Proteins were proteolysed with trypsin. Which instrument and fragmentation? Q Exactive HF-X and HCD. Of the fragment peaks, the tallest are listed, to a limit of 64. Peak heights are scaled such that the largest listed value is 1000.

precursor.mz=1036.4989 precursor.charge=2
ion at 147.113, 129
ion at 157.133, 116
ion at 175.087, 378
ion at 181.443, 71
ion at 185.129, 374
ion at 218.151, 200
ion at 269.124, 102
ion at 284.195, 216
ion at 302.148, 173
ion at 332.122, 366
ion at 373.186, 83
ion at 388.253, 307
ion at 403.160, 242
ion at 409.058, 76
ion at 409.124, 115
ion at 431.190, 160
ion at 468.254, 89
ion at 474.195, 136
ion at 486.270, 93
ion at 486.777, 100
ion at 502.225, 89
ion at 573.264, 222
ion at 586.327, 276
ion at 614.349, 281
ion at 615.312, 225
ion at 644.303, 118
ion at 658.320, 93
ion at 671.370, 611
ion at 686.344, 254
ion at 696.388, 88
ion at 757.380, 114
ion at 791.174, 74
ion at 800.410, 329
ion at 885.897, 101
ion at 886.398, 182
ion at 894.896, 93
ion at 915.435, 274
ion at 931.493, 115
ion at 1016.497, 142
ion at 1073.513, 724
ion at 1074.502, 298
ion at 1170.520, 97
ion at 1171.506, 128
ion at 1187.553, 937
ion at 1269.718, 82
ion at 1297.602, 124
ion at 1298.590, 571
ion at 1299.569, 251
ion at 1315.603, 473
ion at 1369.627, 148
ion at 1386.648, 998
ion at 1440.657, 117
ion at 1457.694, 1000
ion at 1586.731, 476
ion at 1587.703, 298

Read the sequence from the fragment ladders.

Since the precursor at m/z 1036.4989 has charge 2+, its neutral mass is 2070.983 Da.

y-ion ladder, read starting at the C-terminus, from H2O plus a proton (19.018):
y1 147.113: +128.095 = K
y2 218.151: +71.038 = A
y4 388.253: +170.102 = maybe A + V, or G + L/I; order not shown
y6 614.349: +226.096 = maybe E + P; order not shown
y7 671.370: +57.021 = G
y8 800.410: +129.040 = E
y9 915.435: +115.025 = D
y10 1016.497: +101.062 = T
y11 1073.513: +57.016 = G
y12 1187.553: +114.040 = N
y13 1315.603: +128.050 = Q
y14 1386.648: +71.045 = A
y15 1457.694: +71.046 = A
y16 1586.731: +129.037 = E
Step from the last y ion to MH+: 485.26 = residues not identified by this step

Start at 1.007 (a proton) and follow the b series from the N-terminus:
b2 185.129: +184.122 = maybe A + L/I; order not shown
b3 284.195: +99.066 = V
b 486.270: +202.075 = maybe A + M, or C + V, or D + S; order not shown
b 615.312: +129.042 = E
b 686.344: +71.032 = A
b 757.380: +71.036 = A

These steps get as far as <184.122>V<202.075>EAAQNGTDEG<226.096><170.102>AK, leaving the gaps open.

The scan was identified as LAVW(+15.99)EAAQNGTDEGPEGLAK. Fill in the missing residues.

Gap 184.122 -> LA (184.121)
Gap 202.075 -> W(+15.99) (202.074)
Gap 226.096 -> PE (226.095)
Gap 170.102 -> GL (170.106)
Total: 2070.986 Da calculated, 2070.983 Da from the precursor.

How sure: highly likely, 90%
Fragment assignments:
y15	1457.694
y14	1386.648
y12	1187.553
y11	1073.513
y7	671.370
y13-NH3	1298.590
y16	1586.731
y13	1315.603
b2	185.129
int W(+15.99)E	332.122
y8	800.410
y4	388.253
y6	614.349
y9	915.435
b6	686.344
int W(+15.99)EA	403.160
b5	615.312
b3	284.195
y2	218.151
y17-NH3²⁺	886.398
int VW(+15.99)	302.148
int VW(+15.99)E	431.190
y14-NH3	1369.627
y10	1016.497
int W(+15.99)EAA	474.195
y1	147.113
y13-H2O	1297.602
b14-H2O	1440.657
a2	157.133
b7	757.380
y17-H2O²⁺	885.897
y12-NH3	1170.520
y13²⁺	658.320
b4	486.270
y17²⁺	894.896
b4-H2O	468.254
int AVW(+15.99)E	502.225
int AVW(+15.99)	373.186